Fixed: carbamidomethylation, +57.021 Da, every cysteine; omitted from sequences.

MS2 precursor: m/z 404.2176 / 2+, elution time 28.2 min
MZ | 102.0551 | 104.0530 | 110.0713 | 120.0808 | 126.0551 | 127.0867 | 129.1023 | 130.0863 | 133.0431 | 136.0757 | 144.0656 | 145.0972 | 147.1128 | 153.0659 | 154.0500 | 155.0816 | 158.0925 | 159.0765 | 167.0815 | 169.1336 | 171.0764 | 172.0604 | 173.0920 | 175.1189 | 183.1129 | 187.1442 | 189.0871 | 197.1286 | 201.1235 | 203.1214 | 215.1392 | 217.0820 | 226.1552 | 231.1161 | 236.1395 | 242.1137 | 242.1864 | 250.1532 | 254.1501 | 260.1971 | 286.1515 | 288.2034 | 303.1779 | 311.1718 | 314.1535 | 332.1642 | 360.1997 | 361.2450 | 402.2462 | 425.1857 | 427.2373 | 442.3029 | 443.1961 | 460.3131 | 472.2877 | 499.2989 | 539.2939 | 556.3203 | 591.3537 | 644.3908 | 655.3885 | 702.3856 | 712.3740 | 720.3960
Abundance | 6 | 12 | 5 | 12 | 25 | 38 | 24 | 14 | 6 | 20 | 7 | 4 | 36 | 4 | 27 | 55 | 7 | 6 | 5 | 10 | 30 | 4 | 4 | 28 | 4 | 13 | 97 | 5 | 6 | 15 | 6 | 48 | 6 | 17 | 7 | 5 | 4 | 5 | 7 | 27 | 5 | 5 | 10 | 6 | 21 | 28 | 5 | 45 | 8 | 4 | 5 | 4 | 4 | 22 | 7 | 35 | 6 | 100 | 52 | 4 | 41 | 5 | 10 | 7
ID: SEMVTLK 99%
Modifications: none
Calculated monoisotopic mass: 806.4208 Da
Explained intensity: 41%
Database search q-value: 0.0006
Measured neutral mass: 806.421 Da
Residues whose order the peaks leave open: none
What each peak is: [(102.06, "immonium E"), (104.05, "immonium M"), (129.10, "y1-H2O"), (130.09, "y1-NH3"), (147.11, "y1"), (189.09, "a2"), (217.08, "b2"), (242.19, "y2-H2O"), (260.20, "y2"), (314.15, "internal MVT-H2O"), (332.16, "internal MVT"), (361.25, "y3"), (442.30, "y4-H2O"), (460.31, "y4"), (591.35, "y5"), (702.39, "y6-H2O"), (720.40, "y6")]

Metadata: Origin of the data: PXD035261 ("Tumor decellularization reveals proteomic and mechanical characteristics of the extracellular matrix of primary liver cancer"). The material is from Homo sapiens. The study characterizes the extracellular matrix of primary liver cancers (hepatocellular carcinoma and cholangiocarcinoma) by decellularizing tumor and adjacent liver tissue and profiling the matrix proteome, alongside mechanical testing. Tumor and adjacent non-tumor matrix scaffolds from patients were analyzed by label-free proteomics, some with repeat injections. Protein digestion was performed with trypsin. Instrument = Orbitrap Fusion Lumos; fragmentation = HCD.